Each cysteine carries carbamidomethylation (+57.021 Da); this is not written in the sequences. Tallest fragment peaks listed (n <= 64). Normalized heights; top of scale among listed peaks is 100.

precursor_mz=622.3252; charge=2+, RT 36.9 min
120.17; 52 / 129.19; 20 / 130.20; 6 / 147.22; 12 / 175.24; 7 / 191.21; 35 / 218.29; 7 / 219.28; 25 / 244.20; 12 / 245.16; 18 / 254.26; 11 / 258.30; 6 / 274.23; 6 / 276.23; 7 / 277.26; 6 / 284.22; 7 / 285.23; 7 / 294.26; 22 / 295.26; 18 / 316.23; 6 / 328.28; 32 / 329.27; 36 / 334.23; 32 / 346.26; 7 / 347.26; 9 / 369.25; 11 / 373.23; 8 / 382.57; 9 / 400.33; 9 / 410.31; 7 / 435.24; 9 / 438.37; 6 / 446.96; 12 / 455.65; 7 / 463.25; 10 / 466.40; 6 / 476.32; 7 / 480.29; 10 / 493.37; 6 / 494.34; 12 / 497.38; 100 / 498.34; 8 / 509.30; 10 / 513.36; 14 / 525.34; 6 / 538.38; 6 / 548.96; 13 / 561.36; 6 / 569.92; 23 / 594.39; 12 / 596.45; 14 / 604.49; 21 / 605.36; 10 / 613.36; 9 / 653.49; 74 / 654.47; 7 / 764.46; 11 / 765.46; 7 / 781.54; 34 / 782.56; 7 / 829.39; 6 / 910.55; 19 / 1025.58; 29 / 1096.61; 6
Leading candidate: FADEQGVPRPK
Assignment confidence: 99%
Calculated monoisotopic mass: 1242.6357 Da
Precursor error: +0.1 ppm
Explained intensity: 55%
Bond coverage: 10 of 10
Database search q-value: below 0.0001
Annotated peaks: 129.19 = y1-H2O; 147.22 = y1; 191.21 = a2; 219.28 = b2; 244.20 = y2; 316.23 = b3-H2O; 334.23 = b3; 400.33 = y3; 435.24 = a4; 446.96 = y8-H2O^2+; 463.25 = b4; 480.29 = y4-NH3; 497.38 = y4; 498.34 = y4 13C; 513.36 = y9^2+; 548.96 = y10^2+; 596.45 = y5; 613.36 = precursor-H2O^2+; 653.49 = y6; 654.47 = y6 13C; 764.46 = y7-NH3; 781.54 = y7; 782.56 = y7 13C; 910.55 = y8; 1025.58 = y9; 1096.61 = y10

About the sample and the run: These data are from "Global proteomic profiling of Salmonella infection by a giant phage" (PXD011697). The sample under study is from Salmonella phage SPN3US. Experimental condition: material: cells; medium: M9CA medium with glucose. Enzymatic digestion was performed using trypsin. The instrument in this experiment was Orbitrap Fusion Lumos. Expect fragment mass errors of up to 0.5 m/z.